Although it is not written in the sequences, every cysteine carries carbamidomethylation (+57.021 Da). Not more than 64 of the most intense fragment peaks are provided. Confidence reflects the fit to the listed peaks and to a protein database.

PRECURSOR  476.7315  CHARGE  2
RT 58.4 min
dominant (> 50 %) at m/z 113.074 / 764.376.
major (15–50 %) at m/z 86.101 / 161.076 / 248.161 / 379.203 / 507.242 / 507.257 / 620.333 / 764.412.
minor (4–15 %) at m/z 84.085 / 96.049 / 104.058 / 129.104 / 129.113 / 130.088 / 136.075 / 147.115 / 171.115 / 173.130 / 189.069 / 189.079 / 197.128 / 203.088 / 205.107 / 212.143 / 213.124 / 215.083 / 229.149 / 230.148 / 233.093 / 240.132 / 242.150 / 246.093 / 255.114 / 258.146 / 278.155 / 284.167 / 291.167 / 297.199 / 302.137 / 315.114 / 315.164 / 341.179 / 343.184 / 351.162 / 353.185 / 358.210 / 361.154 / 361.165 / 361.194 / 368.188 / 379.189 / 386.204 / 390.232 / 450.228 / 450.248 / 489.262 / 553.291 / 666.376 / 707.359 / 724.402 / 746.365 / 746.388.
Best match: GMGSIGAMTK
How sure: 0.99
Modifications: none | Calculated mass: 951.4518 Da | Precursor mass error: -3.5 ppm | Share of listed intensity explained: 39% | Backbone bonds with an ion: 7 of 9 | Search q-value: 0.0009 | Source protein: Inosine-5'-monophosphate dehydrogenase (guaB, P56088) | Protein positions: 382-391 | Neutral mass: 951.448 Da | Stretches of unproven order: G1-M2, G6-A7
Fragment ions:
129.10 → y1-H2O
130.09 → y1-NH3
147.12 → y1
161.08 → a2
189.07 → b2
230.15 → y2-H2O
242.15 → int. IGA
246.09 → b3
248.16 → y2
258.15 → int. GSI
315.11 → b4-H2O
361.15 → int. GAMT
361.19 → y3-H2O
379.20 → y3
507.26 → y5
620.33 → y6
746.39 → y8-H2O
764.41 → y8

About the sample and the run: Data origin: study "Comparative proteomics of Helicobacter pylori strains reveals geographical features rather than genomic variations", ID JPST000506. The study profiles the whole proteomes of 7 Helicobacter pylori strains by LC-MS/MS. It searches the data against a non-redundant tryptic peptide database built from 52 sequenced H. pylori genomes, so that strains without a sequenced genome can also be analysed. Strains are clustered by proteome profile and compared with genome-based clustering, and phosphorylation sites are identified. Recorded for this sample: organism: Helicobacter pylori. Digestion protease: trypsin.